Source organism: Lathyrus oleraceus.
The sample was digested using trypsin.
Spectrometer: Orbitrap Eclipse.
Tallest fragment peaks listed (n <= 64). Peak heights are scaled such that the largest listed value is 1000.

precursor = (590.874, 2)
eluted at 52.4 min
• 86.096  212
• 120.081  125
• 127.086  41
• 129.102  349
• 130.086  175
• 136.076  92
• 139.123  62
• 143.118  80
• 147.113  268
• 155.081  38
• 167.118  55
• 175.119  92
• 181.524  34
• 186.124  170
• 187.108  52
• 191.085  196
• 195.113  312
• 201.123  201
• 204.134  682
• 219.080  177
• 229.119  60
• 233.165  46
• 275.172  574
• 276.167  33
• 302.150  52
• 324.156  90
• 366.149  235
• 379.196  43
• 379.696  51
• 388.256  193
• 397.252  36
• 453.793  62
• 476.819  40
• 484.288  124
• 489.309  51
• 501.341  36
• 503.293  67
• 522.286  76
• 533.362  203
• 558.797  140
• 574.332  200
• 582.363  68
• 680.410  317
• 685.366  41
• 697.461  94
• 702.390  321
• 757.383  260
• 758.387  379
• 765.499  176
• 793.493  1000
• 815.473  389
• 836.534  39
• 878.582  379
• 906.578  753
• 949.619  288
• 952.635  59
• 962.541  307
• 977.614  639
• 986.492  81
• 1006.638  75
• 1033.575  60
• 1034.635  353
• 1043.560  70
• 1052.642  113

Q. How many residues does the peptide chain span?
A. The peptide has 11 residues.

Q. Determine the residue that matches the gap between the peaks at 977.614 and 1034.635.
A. The step is 57.021; glycine (G) has residue mass 57.021 and matches it.

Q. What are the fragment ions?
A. 147.113 [y1 +K]; 204.134 [y2 +G]; 275.172 [y3 +A]; 388.256 [y4 +I]; 501.341 [y5 +I]; 697.461 [y7 +PV]; 952.635 [y9 +VR]; 476.819 [y9++]; 533.362 [y10++ +I]; 229.119 [b2 +DI]; 484.288 [b4 +VR]; 680.410 [b6 +PV]; 793.493 [b7 +I]; 397.252 [b7++]; 906.578 [b8 +I]; 453.793 [b8++]; 977.614 [b9 +A]; 489.309 [b9++]; 1034.635 [b10 +G]; 129.102 [y1-H2O]; 130.086 [y1-NH3]; 186.124 [y2-H2O]; 187.108 [y2-NH3]; 836.534 [y8-NH3]; 201.123 [a2]; 765.499 [a7]; 878.582 [a8]; 949.619 [a9]; 1006.638 [a10]; 582.363 [precursor-NH3++]; 86.096 [imm(L/I)]

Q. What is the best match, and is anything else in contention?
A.
1. DIVRPVIIAGK - 0.99

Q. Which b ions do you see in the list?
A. b2, b4, b6, b7, b8, b9 and b10.